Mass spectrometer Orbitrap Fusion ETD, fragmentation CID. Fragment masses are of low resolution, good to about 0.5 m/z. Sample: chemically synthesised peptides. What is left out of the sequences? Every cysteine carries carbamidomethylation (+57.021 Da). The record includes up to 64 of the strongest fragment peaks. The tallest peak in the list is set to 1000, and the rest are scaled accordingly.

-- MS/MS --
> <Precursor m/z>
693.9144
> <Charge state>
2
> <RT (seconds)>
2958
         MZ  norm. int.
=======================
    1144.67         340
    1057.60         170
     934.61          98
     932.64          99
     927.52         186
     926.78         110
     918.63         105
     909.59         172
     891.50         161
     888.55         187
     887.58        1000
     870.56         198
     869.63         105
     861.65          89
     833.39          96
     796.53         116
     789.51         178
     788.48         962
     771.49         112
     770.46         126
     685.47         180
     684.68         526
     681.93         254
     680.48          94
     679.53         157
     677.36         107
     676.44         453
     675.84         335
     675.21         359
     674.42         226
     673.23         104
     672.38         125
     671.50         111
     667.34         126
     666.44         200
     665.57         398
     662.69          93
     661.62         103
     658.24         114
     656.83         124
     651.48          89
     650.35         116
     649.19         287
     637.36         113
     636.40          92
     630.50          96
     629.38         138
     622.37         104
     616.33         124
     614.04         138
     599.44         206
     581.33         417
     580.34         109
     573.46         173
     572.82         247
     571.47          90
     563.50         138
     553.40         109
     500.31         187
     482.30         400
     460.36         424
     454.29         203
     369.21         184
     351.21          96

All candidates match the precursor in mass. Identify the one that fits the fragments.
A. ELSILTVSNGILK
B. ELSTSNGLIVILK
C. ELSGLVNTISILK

C, ELSGLVNTISILK. Matched b and y ions: 4 for A, 5 for B and 12 for C.

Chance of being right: 0.99
Peaks accounted for:
| m/z | ion |
|---|---|
| 369.21 | b4-H2O |
| 460.36 | y4 |
| 482.30 | b5-H2O |
| 500.31 | b5 |
| 572.82 | y11++ |
| 573.46 | y5 |
| 581.33 | b6-H2O |
| 599.44 | b6 |
| 629.38 | y12++ |
| 674.42 | y6 |
| 684.68 | p-H2O++ |
| 770.46 | y7-H2O |
| 788.48 | y7 |
| 789.51 | y7 iso1 |
| 796.53 | b8-H2O |
| 870.56 | y8-NH3 |
| 887.58 | y8 |
| 888.55 | y8 iso1 |
| 909.59 | b9-H2O |
| 927.52 | b9 |
| 1057.60 | y10 |
| 1144.67 | y11 |